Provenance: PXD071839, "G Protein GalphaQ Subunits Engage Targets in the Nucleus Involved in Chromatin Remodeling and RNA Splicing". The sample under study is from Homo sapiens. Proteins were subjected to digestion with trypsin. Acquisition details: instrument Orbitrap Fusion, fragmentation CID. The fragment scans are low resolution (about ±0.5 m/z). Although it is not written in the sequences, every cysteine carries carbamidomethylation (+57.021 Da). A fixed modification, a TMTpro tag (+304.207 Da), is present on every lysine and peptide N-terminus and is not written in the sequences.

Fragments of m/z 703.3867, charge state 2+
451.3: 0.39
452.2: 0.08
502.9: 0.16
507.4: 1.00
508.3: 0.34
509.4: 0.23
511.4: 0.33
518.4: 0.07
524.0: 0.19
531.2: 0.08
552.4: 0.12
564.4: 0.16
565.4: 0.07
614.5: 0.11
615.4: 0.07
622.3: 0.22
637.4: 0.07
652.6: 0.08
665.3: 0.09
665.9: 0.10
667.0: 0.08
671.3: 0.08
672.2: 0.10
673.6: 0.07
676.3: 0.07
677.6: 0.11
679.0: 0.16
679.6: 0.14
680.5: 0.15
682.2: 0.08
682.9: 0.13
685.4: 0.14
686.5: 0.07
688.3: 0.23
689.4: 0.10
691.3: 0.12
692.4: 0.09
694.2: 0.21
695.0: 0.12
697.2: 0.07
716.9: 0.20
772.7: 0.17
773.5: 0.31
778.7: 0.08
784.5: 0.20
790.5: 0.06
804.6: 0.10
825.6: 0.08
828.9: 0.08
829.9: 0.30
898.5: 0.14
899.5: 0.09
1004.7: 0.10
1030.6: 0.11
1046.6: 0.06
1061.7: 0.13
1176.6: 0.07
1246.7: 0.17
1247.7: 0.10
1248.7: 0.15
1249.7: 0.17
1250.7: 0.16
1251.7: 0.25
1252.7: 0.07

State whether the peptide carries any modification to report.
Nope.

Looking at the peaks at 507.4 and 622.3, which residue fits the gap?
The spacing comes out at 114.9. That corresponds to aspartate (D), residue mass 115.0.

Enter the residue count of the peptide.
Peptide length = 7 residues.

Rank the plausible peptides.
AMDFEGK - confident

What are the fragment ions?
mz,ion
451.3,y1
637.4,y3
784.5,y4
1030.6,y6
507.4,b2
622.3,b3
898.5,b5
452.2,y1 M+1

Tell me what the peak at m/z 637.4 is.
The peak at m/z 637.4 is y3: the last 3 residues (EGK), charge 1+.